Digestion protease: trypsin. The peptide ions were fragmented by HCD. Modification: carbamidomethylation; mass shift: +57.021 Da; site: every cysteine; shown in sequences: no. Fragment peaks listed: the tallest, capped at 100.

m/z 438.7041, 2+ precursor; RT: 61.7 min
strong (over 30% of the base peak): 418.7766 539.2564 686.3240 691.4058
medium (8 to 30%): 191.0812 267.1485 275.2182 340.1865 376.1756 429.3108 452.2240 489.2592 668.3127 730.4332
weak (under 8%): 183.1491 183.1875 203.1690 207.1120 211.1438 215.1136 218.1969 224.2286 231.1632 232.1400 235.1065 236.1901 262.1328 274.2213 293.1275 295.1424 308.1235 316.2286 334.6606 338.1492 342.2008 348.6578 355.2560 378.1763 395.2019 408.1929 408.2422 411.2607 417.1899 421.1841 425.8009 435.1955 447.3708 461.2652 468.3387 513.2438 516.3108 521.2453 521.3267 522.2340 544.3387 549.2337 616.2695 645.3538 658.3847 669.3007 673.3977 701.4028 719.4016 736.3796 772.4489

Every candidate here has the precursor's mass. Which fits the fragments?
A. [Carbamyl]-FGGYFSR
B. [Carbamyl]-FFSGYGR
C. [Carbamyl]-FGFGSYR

B, namely [Carbamyl]-FFSGYGR. Matches among the b and y ions: 2 for A, 7 for B and 2 for C.

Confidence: 99%
Annotated peaks:
191.0812: b1+
207.1120: int FS-CO
215.1136: y2-NH3+
232.1400: y2+
235.1065: int FS
308.1235: int SGY
334.6606: y6-H2O++
338.1492: b2+
378.1763: y3-NH3+
395.2019: y3+
435.1955: y4-NH3+
452.2240: y4+
521.2453: y5-H2O+
522.2340: y5-NH3+
539.2564: y5+
668.3127: y6-H2O+
669.3007: y6-NH3+
686.3240: y6+